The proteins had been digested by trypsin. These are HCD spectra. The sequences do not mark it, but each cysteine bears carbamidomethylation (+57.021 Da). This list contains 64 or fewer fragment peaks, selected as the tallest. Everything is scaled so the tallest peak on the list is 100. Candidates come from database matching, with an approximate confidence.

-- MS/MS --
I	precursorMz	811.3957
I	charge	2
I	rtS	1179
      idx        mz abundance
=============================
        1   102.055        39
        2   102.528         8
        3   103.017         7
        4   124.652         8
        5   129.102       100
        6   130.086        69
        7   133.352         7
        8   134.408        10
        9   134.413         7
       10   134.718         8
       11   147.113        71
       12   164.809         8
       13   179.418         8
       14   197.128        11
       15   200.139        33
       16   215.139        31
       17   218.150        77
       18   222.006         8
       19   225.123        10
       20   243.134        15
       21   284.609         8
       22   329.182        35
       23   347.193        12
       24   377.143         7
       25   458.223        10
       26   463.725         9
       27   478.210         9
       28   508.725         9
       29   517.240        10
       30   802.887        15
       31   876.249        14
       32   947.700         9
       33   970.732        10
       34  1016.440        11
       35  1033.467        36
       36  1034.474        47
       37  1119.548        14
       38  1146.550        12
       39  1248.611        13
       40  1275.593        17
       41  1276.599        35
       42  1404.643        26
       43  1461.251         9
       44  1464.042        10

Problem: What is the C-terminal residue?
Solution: That is lysine (K).

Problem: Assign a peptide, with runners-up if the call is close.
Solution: ELERYNNNLEEAK (almost certain, 99%)

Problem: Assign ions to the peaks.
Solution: 129.102 is y1-H2O | 218.150 is y2 | 147.113 is y1 | 130.086 is y1-NH3 | 102.055 is a1 | 1033.467 is b8 | 329.182 is y3-H2O | 200.139 is y2-H2O | 215.139 is a2 | 1404.643 is b11 | 1275.593 is b10 | 243.134 is b2 | 802.887 is precursor-NH3(2+) | 1146.550 is b9 | 347.193 is y3 | 1016.440 is b8-NH3 | 225.123 is b2-H2O | 458.223 is y4-H2O | 517.240 is b8(2+) | 508.725 is b8-NH3(2+)

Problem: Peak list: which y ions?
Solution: y1, y2 and y3.

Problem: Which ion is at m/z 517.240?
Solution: The m/z 517.240 peak is b8(2+), meaning the first 8 residues (ELERYNNN), charge 2+.

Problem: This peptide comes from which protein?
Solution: ATP-dependent translocase ABCB1 (Abcb1a, P21447), residues 269 to 281.

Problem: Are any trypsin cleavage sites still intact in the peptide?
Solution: 1, after R4.